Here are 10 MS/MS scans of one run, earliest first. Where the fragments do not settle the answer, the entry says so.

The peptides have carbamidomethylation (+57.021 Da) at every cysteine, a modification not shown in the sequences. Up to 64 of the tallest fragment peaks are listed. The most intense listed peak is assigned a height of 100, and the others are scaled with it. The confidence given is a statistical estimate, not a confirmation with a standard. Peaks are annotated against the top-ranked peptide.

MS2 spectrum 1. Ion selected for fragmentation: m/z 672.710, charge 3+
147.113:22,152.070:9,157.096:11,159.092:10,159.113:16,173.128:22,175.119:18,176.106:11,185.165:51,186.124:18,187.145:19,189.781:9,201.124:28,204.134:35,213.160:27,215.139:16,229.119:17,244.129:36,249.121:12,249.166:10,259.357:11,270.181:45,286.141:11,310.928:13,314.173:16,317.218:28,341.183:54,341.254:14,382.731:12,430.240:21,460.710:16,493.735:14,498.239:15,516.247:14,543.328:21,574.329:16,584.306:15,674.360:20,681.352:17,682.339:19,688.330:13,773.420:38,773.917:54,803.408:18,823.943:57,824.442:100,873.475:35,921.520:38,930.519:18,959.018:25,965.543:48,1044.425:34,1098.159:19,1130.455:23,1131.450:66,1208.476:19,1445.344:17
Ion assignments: {"y1": 147.11, "y2": 204.13, "y3": 317.22, "y3(2+)": 159.11, "y9": 965.54, "y16(2+)": 773.42, "y17(2+)": 823.94, "y18(2+)": 873.48, "b2": 157.10, "b3": 270.18, "y2-H2O": 186.12, "b15-H2O(2+)": 674.36, "y16(2+)+i": 773.92, "y17(2+)+i": 824.44}
Best candidate: VGIVTGGGSGHKPAFIGYIGK via the M+1 peak (confidence 90%)
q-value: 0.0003
Measured neutral mass: 2015.108 Da (M+1 peak)

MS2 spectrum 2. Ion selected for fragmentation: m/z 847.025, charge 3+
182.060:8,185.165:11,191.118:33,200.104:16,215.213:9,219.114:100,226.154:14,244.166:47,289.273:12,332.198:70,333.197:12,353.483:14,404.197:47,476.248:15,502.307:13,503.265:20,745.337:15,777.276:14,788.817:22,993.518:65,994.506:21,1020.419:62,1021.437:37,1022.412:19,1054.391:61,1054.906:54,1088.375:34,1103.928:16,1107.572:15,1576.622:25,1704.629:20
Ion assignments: {"y2": 244.17, "y3": 404.20, "y4": 503.27, "y8": 1020.42, "y13": 1576.62, "y13(2+)": 788.82, "y18(2+)": 1054.39, "y19(2+)": 1103.93, "b2": 219.11, "b3": 332.20, "y2-H2O": 226.15, "y6-H2O": 745.34, "a2": 191.12, "int(PCMEVC)": 777.28}
Best candidate: AFIVGGECQGCMAHPCMEVCPK via the M+1 peak (confidence 90%)
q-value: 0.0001
Measured neutral mass: 2538.053 Da (M+1 peak)

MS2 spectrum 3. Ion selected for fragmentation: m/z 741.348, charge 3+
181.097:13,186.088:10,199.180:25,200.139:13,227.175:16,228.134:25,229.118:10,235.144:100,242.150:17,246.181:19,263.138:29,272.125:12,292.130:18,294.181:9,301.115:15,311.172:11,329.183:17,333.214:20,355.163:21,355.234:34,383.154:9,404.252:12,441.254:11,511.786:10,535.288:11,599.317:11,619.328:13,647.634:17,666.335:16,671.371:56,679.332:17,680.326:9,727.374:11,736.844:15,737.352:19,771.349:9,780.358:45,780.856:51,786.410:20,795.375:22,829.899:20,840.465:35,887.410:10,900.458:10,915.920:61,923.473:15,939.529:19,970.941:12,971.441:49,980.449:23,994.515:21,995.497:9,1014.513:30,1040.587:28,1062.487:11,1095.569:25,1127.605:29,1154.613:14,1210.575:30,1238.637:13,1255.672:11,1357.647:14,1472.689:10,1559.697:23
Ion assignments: {"y2": 246.18, "y3": 333.21, "y4": 404.25, "y5": 535.29, "y6": 666.34, "y7": 795.38, "y8": 923.47, "y9": 994.52, "y10": 1095.57, "y11": 1210.58, "y12": 1357.65, "y12(2+)": 679.33, "y13": 1472.69, "y13(2+)": 736.84, "y14": 1559.70, "y14(2+)": 780.36, "y15(2+)": 829.90, "y16(2+)": 887.41, "y17(2+)": 915.92, "b2": 263.14, "y14-H2O(2+)": 771.35, "y18-H2O(2+)": 970.94, "y18-NH3(2+)": 971.44, "a2": 235.14, "int(QG)": 186.09, "int(AK)": 200.14, "int(GDV)": 272.13, "int(YQ)": 292.13, "int(QGD)": 301.12, "int(AKE-H2O)": 311.17, "int(AKE)": 329.18, "y13(2+)+i": 737.35, "y14(2+)+i": 780.86}
Best candidate: VYQGDVSDFDTAKEMMASVK via the M+1 peak (confidence 98%)
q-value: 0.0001
Measured neutral mass: 2221.022 Da (M+1 peak)

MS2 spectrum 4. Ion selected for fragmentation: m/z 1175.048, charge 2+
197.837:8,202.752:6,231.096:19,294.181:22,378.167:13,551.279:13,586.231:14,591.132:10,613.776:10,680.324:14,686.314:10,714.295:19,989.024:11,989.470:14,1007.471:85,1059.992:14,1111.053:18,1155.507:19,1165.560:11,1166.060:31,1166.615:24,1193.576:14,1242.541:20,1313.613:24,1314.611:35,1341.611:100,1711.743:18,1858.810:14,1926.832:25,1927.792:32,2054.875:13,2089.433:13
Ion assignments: {"y2": 294.18, "y4": 551.28, "y5": 680.32, "y8": 1007.47, "y10": 1193.58, "b2": 231.10, "b3": 378.17, "b9": 1155.51, "b10": 1242.54, "b11": 1341.61, "b16": 1926.83, "b17": 2054.88, "a11": 1313.61, "int(PTEEE)": 586.23, "int(PTEEEQ)": 714.30, "a11+i": 1314.61}
Best candidate: TEFLFMDRDSVPTEEEQFK via the M+1 peak (confidence 99%)
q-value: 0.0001
Measured neutral mass: 2348.081 Da (M+1 peak)

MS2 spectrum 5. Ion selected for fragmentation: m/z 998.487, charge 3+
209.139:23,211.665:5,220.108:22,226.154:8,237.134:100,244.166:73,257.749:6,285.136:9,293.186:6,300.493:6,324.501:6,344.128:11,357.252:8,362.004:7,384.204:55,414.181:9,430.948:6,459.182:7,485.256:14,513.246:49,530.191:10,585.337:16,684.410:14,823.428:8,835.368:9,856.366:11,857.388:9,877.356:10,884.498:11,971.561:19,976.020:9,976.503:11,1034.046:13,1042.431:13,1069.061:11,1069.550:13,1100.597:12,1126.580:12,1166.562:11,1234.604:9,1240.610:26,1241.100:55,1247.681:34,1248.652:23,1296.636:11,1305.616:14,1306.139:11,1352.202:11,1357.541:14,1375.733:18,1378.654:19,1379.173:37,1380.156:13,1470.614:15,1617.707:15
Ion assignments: {"y2": 244.17, "y3": 357.25, "y6": 585.34, "y7": 684.41, "y10": 971.56, "y11": 1100.60, "y12": 1247.68, "y13": 1375.73, "y18(2+)": 976.02, "y20(2+)": 1069.06, "y21(2+)": 1126.58, "y23(2+)": 1240.61, "y25(2+)": 1378.65, "b2": 237.13, "b3": 384.20, "b4": 513.25, "b7": 856.37, "b9": 1042.43, "b12": 1357.54, "b13": 1470.61, "b14": 1617.71, "y2-H2O": 226.15, "y24-NH3(2+)": 1296.64, "a2": 209.14, "int(HF)": 285.14, "int(PMD)": 344.13, "int(HFE)": 414.18, "int(PMDAN(+0.98))": 530.19}
Best candidate: VHFEPMDAN(+0.98)GEELFKFESTVVGGNIPK via the M+1 peak (confidence 90%)
Measured neutral mass: 2992.439 Da (M+1 peak)

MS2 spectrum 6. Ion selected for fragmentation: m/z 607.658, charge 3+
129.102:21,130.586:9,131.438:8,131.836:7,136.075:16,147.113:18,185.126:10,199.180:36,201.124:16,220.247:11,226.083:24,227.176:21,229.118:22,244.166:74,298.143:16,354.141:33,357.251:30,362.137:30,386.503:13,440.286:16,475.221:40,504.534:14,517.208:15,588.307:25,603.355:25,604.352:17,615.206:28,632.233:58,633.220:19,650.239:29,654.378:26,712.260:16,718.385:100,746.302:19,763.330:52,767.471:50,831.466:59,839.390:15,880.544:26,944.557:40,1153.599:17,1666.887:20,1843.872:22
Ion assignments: {"y1": 147.11, "y2": 244.17, "y3": 357.25, "y5": 603.36, "y6": 718.39, "y7": 831.47, "y8": 944.56, "b5": 650.24, "b6": 763.33, "y1-H2O": 129.10, "y4-CH4SO": 440.29, "y7-CH4SO": 767.47, "b2-H2O": 226.08, "b3-H2O": 354.14, "b4-H2O": 517.21, "b5-H2O": 632.23, "b5-NH3": 633.22, "b6-NH3": 746.30, "int(II-CO)": 199.18, "int(DI-CO)": 201.12, "int(II)": 227.18, "int(DI)": 229.12, "int(DVM(+15.99))": 362.14, "int(LDVM(+15.99))": 475.22, "imm. Y": 136.08}
Best candidate: ENQYDIILLDVM(+15.99)LPK via the M+1 peak (confidence 99%)
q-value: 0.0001
Measured neutral mass: 1819.952 Da (M+1 peak)

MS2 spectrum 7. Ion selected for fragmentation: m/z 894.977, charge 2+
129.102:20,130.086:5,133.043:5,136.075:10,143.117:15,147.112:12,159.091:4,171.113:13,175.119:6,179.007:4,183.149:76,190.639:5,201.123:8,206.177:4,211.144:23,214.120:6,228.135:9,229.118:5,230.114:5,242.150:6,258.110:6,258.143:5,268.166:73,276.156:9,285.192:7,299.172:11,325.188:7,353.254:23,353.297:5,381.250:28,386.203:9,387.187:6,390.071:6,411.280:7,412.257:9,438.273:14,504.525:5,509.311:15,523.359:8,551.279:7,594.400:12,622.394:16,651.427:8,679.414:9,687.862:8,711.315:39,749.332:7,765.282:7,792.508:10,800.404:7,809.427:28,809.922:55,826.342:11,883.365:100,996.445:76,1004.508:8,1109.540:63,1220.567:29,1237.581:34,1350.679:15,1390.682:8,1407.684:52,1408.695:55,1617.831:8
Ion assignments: {"y1": 147.11, "y2": 276.16, "y4": 551.28, "y5": 711.32, "y6": 826.34, "y7": 883.37, "y8": 996.45, "y9": 1109.54, "y10": 1237.58, "y11": 1350.68, "y12": 1407.68, "y14": 1617.83, "y14(2+)": 809.43, "b2": 171.11, "b3": 268.17, "b4": 381.25, "b5": 438.27, "b7": 679.41, "b8": 792.51, "y1-H2O": 129.10, "y1-NH3": 130.09, "y2-H2O": 258.14, "y3-H2O": 386.20, "y3-NH3": 387.19, "y10-NH3": 1220.57, "y12-NH3": 1390.68, "y14-H2O(2+)": 800.40, "a2": 143.12, "a4": 353.25, "int(LP-CO)": 183.15, "int(LP)": 211.14, "int(QE-CO)": 230.11, "int(LQ)": 242.15, "int(QE)": 258.11, "int(GLQ)": 299.17, "int(IGLQ)": 412.26, "int(PIGLQ)": 509.31, "int(PIGLQL)": 622.39, "imm. C(cam)": 133.04, "y14(2+)+i": 809.92, "y12+i": 1408.70}
Best candidate: GLPIGLQLLGDCFQEK via the M+1 peak (confidence 99%)
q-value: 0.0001
Measured neutral mass: 1787.939 Da (M+1 peak)

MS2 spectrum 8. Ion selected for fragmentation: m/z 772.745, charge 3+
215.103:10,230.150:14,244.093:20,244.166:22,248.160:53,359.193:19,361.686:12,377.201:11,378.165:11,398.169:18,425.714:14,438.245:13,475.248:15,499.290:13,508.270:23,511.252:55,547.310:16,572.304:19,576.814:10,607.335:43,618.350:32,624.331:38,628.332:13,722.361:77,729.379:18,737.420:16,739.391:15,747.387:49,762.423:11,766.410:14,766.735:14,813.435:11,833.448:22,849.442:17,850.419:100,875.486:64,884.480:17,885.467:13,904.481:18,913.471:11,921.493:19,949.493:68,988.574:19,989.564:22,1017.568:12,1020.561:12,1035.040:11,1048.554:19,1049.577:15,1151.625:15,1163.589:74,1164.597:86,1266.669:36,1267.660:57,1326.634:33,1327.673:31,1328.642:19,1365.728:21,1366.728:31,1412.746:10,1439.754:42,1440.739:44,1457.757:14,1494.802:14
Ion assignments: {"y2": 248.16, "y3": 377.20, "y5": 547.31, "y6": 618.35, "y7": 747.39, "y8": 875.49, "y8(2+)": 438.25, "y9": 988.57, "y10": 1151.63, "y11": 1266.67, "y12": 1365.73, "b4": 508.27, "b5": 607.34, "b6": 722.36, "b6(2+)": 361.69, "b7": 850.42, "b7(2+)": 425.71, "b8": 949.49, "b8(2+)": 475.25, "b9": 1048.55, "b10": 1163.59, "b11": 1326.63, "b12": 1439.75, "y2-H2O": 230.15, "y3-H2O": 359.19, "y7-H2O": 729.38, "a8": 921.49, "a9": 1020.56, "parent-NH3(3+)": 766.41, "int(VD)": 215.10, "int(DQ)": 244.09, "int(VDY)": 378.17, "b10+i": 1164.60, "y12+i": 1366.73}
Best candidate: RFGFVDQVVDYLKEAGIETK via the M+2 peak (confidence 99%)
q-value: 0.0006
Measured neutral mass: 2315.213 Da (M+2 peak)

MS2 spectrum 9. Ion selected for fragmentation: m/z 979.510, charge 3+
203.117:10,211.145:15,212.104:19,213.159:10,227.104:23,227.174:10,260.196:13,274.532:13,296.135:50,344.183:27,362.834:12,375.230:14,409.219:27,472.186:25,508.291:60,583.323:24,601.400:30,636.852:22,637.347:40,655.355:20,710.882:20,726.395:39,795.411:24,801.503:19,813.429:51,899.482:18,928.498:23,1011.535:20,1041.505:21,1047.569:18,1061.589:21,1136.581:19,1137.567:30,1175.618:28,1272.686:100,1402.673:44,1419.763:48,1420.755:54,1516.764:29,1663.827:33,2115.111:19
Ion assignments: {"y2": 260.20, "y3": 375.23, "y5": 601.40, "y7": 801.50, "y9": 1061.59, "y10": 1175.62, "y11": 1272.69, "y11(2+)": 636.85, "y12": 1419.76, "b3": 296.14, "b4": 409.22, "b5": 508.29, "b6": 655.36, "b7": 726.40, "b8": 813.43, "b10": 1011.54, "b14": 1402.67, "b6-H2O": 637.35, "b8-H2O": 795.41, "int(PN)": 212.10, "int(LV)": 213.16, "int(LL)": 227.17, "int(PNME)": 472.19, "y12+i": 1420.76}
Best candidate: ASHLVFASPTYNGGIFPNMETVLLDLK via the M+2 peak (confidence 75%); else ASHLVFASPTYN(+0.98)GGIFPNMETVLLDLK via the M+1 peak (confidence 25%)
A deamidated peptide is hard to tell from a heavier isotope of the unmodified one.
Measured neutral mass: 2935.508 Da (M+2 peak)

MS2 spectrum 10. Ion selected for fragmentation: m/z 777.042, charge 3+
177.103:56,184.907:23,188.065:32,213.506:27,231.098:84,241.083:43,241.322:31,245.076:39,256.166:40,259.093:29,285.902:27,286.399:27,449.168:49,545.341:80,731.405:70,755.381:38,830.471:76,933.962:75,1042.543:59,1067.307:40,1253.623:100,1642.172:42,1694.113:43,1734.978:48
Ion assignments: {"y4": 545.34, "y6": 731.41, "y7": 830.47, "y10": 1253.62, "b2": 259.09, "b2-H2O": 241.08, "a2": 231.10, "int(DE)": 245.08, "int(IAA)": 256.17, "int(EGFD)": 449.17}
Best candidate: EEGFDEIAALFEM(+15.99)VADIEKR via the M+1 peak (confidence 90%)
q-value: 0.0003
Measured neutral mass: 2328.104 Da (M+1 peak)

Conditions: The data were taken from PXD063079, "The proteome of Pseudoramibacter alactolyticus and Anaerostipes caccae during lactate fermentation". The study's record names Anaerostipes caccae and Pseudoramibacter alactolyticus. Recorded for this sample: material: cells; time: mid-exponential phase. Protease for the digest: trypsin. Mass spectrometer Q Exactive, fragmentation HCD.